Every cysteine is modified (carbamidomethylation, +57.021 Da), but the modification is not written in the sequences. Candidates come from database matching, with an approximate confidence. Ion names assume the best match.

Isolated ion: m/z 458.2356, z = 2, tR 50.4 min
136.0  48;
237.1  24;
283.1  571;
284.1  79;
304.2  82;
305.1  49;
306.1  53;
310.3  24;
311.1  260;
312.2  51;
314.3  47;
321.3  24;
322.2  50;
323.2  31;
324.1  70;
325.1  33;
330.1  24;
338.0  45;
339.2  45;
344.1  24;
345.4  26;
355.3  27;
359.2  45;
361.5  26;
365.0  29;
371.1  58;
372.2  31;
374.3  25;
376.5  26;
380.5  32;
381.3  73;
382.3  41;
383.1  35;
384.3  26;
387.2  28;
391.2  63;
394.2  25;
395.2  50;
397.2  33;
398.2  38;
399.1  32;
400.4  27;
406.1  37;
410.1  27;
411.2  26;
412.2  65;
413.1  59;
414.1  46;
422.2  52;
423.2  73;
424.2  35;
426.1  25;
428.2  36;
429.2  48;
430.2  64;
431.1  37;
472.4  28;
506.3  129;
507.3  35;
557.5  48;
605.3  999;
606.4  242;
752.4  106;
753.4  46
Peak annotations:
  283.1 a2
  311.1 b2
  391.2 y3
  506.3 y4
  605.3 y5
  606.4 y5 isotope
  752.4 y6
  753.4 y6 isotope
ID: YFVDMLK (90%)
Modified residues: none
Elemental formula: C44H66N8O11S
Mass error: -0.6 ppm
Cleavages seen: 4 of 6
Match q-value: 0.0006
Precursor neutral mass: 914.457 Da

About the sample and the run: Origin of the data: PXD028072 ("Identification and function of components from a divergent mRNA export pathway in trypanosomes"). Source organism: Trypanosoma cruzi Dm28c. The sample: strain: Dm28c; genotype: wild type. Peptides were produced with trypsin as the protease. The mass spectrometer used for acquisition was LTQ Orbitrap XL ETD. MS2 resolution: low (0.5 m/z tolerance).